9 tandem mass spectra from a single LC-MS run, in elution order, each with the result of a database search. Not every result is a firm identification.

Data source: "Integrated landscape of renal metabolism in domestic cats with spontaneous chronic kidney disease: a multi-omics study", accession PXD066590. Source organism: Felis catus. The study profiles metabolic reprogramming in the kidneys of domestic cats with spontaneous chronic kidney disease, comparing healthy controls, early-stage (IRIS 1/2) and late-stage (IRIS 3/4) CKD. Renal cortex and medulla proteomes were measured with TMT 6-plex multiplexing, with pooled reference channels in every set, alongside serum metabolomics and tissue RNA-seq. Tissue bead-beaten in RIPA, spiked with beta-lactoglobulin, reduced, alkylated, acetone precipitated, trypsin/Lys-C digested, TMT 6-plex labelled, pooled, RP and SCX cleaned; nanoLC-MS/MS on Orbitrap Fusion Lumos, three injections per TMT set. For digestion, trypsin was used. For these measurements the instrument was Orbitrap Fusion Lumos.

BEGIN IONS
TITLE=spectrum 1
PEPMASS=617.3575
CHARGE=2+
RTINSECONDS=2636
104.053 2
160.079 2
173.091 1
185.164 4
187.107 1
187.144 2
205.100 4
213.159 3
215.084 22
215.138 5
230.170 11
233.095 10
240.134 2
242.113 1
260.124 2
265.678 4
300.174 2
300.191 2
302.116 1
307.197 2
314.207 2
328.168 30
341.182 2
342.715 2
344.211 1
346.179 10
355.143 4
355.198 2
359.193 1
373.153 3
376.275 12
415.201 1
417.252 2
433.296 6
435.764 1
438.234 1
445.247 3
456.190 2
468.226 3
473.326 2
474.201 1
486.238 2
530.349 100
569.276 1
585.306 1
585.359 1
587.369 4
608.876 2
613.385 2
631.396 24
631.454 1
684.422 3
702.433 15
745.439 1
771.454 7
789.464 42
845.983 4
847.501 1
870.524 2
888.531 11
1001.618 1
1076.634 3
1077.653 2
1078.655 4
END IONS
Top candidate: MTLVSATPGK(tmt) (confidence 99%)
Elemental formula: C51[13C]4H97N12[15N]O16S
Peak annotations: 376.28 -> y1 | 433.30 -> y2 | 530.35 -> y3 | 631.40 -> y4 | 702.43 -> y5 | 789.46 -> y6 | 888.53 -> y7 | 1001.62 -> y8 | 233.10 -> b2 | 346.18 -> b3 | 445.25 -> b4 | 613.39 -> y4-H2O | 684.42 -> y5-H2O | 342.72 -> y5-H2O++ | 771.45 -> y6-H2O | 870.52 -> y7-H2O | 435.76 -> y7-H2O++ | 215.08 -> b2-H2O | 328.17 -> b3-H2O | 585.31 -> b6-H2O | 205.10 -> a2 | 417.25 -> a4 | 173.09 -> internal-AT | 185.16 -> internal-LV-CO | 187.11 -> internal-VS | 187.14 -> internal-TL-CO | 213.16 -> internal-LV | 215.14 -> internal-TL | 242.11 -> internal-SAT-H2O | 260.12 -> internal-SAT | 300.19 -> internal-LVS | 314.21 -> internal-TLV | 359.19 -> internal-VSAT | 104.05 -> immonium M | 230.17 -> cleaved tag

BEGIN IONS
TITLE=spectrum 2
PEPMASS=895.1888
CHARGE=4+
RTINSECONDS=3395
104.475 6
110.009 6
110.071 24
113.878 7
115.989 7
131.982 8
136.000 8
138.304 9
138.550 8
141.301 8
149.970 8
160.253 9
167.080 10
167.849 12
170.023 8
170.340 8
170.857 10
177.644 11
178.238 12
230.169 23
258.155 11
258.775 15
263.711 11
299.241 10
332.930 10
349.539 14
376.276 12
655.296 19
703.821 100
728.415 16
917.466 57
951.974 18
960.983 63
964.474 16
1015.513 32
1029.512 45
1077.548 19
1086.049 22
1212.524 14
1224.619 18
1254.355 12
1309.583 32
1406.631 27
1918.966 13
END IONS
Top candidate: (tmt)-LQGEAPQSAPRPQEDSHIPPGYISQEAC(cam)ER with an M+1 precursor (confidence 60%)
Peak annotations: 1212.52 -> y10 | 1309.58 -> y11 | 655.30 -> y11++ | 1406.63 -> y12 | 703.82 -> y12++ | 728.42 -> b5 | 917.47 -> b15++ | 960.98 -> b16++ | 1029.51 -> b17++ | 1086.05 -> b18++ | 951.97 -> b16-H2O++ | 1077.55 -> b18-NH3++ | 110.07 -> immonium H | 230.17 -> cleaved tag

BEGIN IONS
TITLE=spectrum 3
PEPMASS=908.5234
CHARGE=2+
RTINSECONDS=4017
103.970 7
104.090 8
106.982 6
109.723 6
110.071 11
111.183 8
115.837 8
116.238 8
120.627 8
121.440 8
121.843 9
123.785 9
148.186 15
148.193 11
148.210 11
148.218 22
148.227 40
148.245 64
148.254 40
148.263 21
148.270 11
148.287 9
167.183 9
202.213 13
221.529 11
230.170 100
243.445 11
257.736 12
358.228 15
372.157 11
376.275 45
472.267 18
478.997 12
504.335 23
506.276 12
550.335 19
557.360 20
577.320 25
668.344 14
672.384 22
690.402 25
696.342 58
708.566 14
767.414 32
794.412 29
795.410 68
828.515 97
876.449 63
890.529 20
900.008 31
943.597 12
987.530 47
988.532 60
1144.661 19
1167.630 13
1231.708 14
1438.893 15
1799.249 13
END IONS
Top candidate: (tmt)-QNLSLSDPQVQK(tmt) with an M+1 precursor (confidence 99%)
Elemental formula: C73[13C]8H137N19[15N]2O25
Peak annotations: 376.28 -> y1 | 504.34 -> y2 | 828.52 -> y5 | 358.23 -> b1 | 472.27 -> b2 | 672.38 -> b4 | 987.53 -> b7 | 557.36 -> a3 | 230.17 -> cleaved tag | 988.53 -> b7 isotope

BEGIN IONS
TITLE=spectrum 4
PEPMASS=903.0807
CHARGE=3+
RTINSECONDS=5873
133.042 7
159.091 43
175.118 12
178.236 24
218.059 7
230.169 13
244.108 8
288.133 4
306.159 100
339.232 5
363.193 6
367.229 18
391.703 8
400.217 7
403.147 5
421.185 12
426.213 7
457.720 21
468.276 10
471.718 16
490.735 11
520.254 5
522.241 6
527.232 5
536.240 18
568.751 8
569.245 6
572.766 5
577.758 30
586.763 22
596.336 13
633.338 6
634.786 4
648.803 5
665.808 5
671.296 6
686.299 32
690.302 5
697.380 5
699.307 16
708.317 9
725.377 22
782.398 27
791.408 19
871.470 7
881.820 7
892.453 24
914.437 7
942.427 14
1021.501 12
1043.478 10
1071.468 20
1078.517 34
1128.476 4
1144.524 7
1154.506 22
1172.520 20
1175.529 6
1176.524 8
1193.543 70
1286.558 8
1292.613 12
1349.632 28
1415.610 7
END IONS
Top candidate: (tmt)-HTQEGC(cam)ETWGVN(deam)GETGTLVDMR (confidence 90%)
Elemental formula: C109[13C]4H176N31[15N]O41S2
Peak annotations: 175.12 -> y1 | 306.16 -> y2 | 421.19 -> y3 | 520.25 -> y4 | 633.34 -> y5 | 791.41 -> y7 | 892.45 -> y8 | 1021.50 -> y9 | 1078.52 -> y10 | 1193.54 -> y11 | 1292.61 -> y12 | 1349.63 -> y13 | 367.23 -> b1 | 468.28 -> b2 | 596.34 -> b3 | 725.38 -> b4 | 363.19 -> b4++ | 782.40 -> b5 | 391.70 -> b5++ | 942.43 -> b6 | 471.72 -> b6++ | 1071.47 -> b7 | 536.24 -> b7++ | 1172.52 -> b8 | 586.76 -> b8++ | 1415.61 -> b10 | 708.32 -> b10++ | 1175.53 -> y11-H2O | 1176.52 -> y11-NH3 | 527.23 -> b7-H2O++ | 1154.51 -> b8-H2O | 577.76 -> b8-H2O++ | 671.30 -> b9-NH3++ | 699.31 -> b10-H2O++ | 339.23 -> a1 | 697.38 -> a4 | 914.44 -> a6 | 1043.48 -> a7 | 1144.52 -> a8 | 218.06 -> internal-GC(cam) | 244.11 -> internal-WG | 288.13 -> internal-TW | 403.15 -> internal-N(deam)GET | 133.04 -> immonium C(cam) | 159.09 -> immonium W | 230.17 -> cleaved tag

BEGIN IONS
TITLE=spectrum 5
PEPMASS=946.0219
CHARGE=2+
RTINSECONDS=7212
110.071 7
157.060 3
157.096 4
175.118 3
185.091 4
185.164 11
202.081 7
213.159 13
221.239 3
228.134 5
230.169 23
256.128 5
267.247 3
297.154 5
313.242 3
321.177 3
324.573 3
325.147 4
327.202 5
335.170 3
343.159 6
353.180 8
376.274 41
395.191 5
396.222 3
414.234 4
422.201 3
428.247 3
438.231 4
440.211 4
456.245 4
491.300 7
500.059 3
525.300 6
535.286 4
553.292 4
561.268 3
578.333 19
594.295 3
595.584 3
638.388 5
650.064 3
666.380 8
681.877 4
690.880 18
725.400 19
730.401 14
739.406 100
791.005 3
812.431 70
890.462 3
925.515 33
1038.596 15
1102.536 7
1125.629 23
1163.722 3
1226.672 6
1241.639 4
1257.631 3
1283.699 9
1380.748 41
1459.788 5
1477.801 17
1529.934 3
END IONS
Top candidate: VLNSPPGTSLISFSDK(tmt) (confidence 99%)
Elemental formula: C82[13C]4H140N19[15N]O27
Peak annotations: 376.27 -> y1 | 491.30 -> y2 | 578.33 -> y3 | 725.40 -> y4 | 812.43 -> y5 | 925.52 -> y6 | 1038.60 -> y7 | 1125.63 -> y8 | 1226.67 -> y9 | 1283.70 -> y10 | 1380.75 -> y11 | 690.88 -> y11++ | 1477.80 -> y12 | 739.41 -> y12++ | 213.16 -> b2 | 327.20 -> b3 | 414.23 -> b4 | 681.88 -> y11-H2O++ | 1459.79 -> y12-H2O | 730.40 -> y12-H2O++ | 396.22 -> b4-H2O | 185.16 -> a2 | 157.10 -> internal-SP-CO | 185.09 -> internal-SP | 202.08 -> internal-NS | 228.13 -> internal-LN | 256.13 -> internal-PGT | 343.16 -> internal-PGTS | 353.18 -> internal-PPGT | 440.21 -> internal-PPGTS | 456.25 -> internal-PGTSL | 553.29 -> internal-PPGTSL | 230.17 -> cleaved tag

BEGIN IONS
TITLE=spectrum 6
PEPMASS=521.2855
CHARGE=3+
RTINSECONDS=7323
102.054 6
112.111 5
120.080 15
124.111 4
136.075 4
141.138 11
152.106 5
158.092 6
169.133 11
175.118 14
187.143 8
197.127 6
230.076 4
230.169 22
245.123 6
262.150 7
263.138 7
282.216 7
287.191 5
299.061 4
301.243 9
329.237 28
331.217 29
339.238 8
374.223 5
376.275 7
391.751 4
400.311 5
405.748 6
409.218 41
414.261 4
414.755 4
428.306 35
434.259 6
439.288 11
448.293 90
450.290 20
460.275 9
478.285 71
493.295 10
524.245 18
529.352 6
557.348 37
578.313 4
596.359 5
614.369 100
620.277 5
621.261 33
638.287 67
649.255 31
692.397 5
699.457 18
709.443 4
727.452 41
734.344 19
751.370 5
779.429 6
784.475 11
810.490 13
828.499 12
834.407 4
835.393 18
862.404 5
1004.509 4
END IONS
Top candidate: no peptide assigned

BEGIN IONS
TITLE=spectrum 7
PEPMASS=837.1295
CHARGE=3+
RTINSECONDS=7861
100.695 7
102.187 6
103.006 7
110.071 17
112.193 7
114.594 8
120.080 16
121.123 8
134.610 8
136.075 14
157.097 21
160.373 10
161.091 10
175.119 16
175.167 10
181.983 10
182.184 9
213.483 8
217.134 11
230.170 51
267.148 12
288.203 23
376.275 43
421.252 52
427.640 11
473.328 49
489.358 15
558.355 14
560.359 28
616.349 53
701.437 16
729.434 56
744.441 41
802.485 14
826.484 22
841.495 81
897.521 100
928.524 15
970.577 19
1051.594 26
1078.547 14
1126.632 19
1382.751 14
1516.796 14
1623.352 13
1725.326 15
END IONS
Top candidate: (tmt)-SGLELPAPGPFSPTSPPSSPK(tmt) with an M+1 precursor (confidence 99%)
Elemental formula: C109[13C]8H184N24[15N]2O34
Peak annotations: 376.28 -> y1 | 473.33 -> y2 | 560.36 -> y3 | 744.44 -> y5 | 841.50 -> y6 | 421.25 -> y6++ | 928.52 -> y7 | 1126.63 -> y9 | 616.35 -> b4 | 729.43 -> b5 | 826.48 -> b6 | 897.52 -> b7 | 1051.59 -> b9 | 1382.75 -> b12 | 701.44 -> a5 | 120.08 -> immonium F | 230.17 -> cleaved tag

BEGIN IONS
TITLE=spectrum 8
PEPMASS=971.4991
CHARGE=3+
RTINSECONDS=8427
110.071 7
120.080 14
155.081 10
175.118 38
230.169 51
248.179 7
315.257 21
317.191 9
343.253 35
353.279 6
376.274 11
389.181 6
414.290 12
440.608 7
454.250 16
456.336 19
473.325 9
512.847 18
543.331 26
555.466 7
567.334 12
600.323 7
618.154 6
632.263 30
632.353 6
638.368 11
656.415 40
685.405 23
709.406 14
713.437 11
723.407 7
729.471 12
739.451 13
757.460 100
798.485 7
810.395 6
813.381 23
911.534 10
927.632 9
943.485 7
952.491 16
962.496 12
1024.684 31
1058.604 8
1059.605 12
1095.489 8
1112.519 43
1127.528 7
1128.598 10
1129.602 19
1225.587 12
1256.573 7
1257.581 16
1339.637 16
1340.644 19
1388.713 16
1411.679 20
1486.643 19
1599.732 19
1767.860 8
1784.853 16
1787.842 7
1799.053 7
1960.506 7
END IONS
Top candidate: (tmt)-LAELTPGFSGADIAN(deam)IC(cam)NEAALHAAR (confidence 85%); or (tmt)-LAELTPGFSGADIANIC(cam)NEAALHAAR with an M+1 precursor (confidence 5%)
A deamidated peptide is hard to tell from a heavier isotope of the unmodified one.
Elemental formula: C123[13C]4H203N34[15N]O41S
Peak annotations (first sequence): 175.12 -> y1 | 317.19 -> y3 | 454.25 -> y4 | 567.33 -> y5 | 638.37 -> y6 | 709.41 -> y7 | 952.49 -> y9 | 1112.52 -> y10 | 1411.68 -> y13 | 343.25 -> b1 | 414.29 -> b2 | 543.33 -> b3 | 656.42 -> b4 | 757.46 -> b5 | 911.53 -> b7 | 1058.60 -> b8 | 1388.71 -> b12 | 1095.49 -> y10-NH3 | 739.45 -> b5-H2O | 315.26 -> a1 | 729.47 -> a5 | 155.08 -> internal-PG | 389.18 -> internal-PGFS | 110.07 -> immonium H | 120.08 -> immonium F | 230.17 -> cleaved tag

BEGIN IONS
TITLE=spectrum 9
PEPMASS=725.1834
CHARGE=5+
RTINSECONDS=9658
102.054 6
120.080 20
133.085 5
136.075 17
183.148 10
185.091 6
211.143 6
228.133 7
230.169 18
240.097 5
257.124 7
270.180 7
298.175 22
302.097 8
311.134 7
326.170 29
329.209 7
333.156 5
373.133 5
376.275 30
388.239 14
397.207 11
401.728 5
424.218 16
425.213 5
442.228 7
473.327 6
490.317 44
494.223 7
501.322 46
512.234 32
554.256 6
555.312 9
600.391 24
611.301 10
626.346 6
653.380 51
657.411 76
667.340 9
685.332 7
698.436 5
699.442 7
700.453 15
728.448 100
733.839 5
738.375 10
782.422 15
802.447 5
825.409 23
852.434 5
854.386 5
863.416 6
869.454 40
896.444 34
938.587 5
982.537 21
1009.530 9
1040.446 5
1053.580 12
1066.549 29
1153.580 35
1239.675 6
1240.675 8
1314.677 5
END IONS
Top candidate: (tmt)-SALVGAPLDADVNEEGVQQALNFALSEYNK(tmt) with an M+1 precursor (confidence 98%)
Elemental formula: C154[13C]8H256N38[15N]2O53
Peak annotations: 376.28 -> y1 | 490.32 -> y2 | 653.38 -> y3 | 782.42 -> y4 | 869.45 -> y5 | 982.54 -> y6 | 1053.58 -> y7 | 1314.68 -> y9 | 388.24 -> b2 | 501.32 -> b3 | 600.39 -> b4 | 657.41 -> b5 | 728.45 -> b6 | 938.59 -> b8 | 1239.68 -> b11 | 852.43 -> y5-NH3 | 473.33 -> a3 | 700.45 -> a6 | 183.15 -> internal-PL-CO | 211.14 -> internal-PL | 228.13 -> internal-VQ | 257.12 -> internal-QQ | 270.18 -> internal-LVG | 302.10 -> internal-DAD | 326.17 -> internal-PLD | 333.16 -> internal-NFA | 373.13 -> internal-NEE | 397.21 -> internal-APLD | 512.23 -> internal-PLDAD | 611.30 -> internal-PLDADV | 102.05 -> immonium E | 120.08 -> immonium F | 136.08 -> immonium Y | 230.17 -> cleaved tag | 1240.68 -> b11 isotope